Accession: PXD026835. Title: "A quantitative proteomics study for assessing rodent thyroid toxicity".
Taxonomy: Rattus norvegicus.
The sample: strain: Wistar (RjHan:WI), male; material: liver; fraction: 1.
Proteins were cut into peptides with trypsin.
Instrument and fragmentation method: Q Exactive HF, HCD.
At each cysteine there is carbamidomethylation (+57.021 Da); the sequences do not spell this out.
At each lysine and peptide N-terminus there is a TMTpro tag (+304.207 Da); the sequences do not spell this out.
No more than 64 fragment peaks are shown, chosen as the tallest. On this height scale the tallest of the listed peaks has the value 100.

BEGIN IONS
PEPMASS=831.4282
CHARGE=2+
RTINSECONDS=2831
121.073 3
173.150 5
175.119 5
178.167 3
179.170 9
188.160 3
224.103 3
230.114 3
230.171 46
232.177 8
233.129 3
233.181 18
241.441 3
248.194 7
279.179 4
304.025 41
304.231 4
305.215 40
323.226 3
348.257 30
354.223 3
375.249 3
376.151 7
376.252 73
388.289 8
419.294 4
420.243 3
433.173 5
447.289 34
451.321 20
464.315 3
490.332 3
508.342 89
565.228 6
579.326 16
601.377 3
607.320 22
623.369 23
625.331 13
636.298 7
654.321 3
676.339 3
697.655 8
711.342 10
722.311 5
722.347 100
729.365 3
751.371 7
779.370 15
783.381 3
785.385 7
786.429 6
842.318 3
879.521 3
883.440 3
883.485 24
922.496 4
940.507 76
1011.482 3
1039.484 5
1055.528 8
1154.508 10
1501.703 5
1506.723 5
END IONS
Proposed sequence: AACN(+0.98)GPYDGK 99%
Mods: deamidation on N4 | Mass error: +2.6 ppm | Matched intensity: 69% | Backbone bonds with an ion: 9 of 9 | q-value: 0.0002 | Protein: Glyoxalase domain-containing protein 4 (Glod4, Q5I0D1) | Organism: Rattus norvegicus | Precursor neutral mass: 1660.842 Da | Residues whose order the peaks leave open: none
Fragment ions: 451.32 y1 | 508.34 y2 | 623.37 y3 | 786.43 y4 | 883.49 y5 | 940.51 y6 | 1055.53 y7 | 376.25 b1 | 447.29 b2 | 607.32 b3 | 722.35 b4 | 779.37 b5 | 1039.48 b7 | 1154.51 b8 | 490.33 y2-H2O | 922.50 y6-H2O | 348.26 a1 | 419.29 a2 | 579.33 a3 | 751.37 a5 | 376.15 internal-PYD | 433.17 internal-N(+0.98)GPY | 305.22 intact tag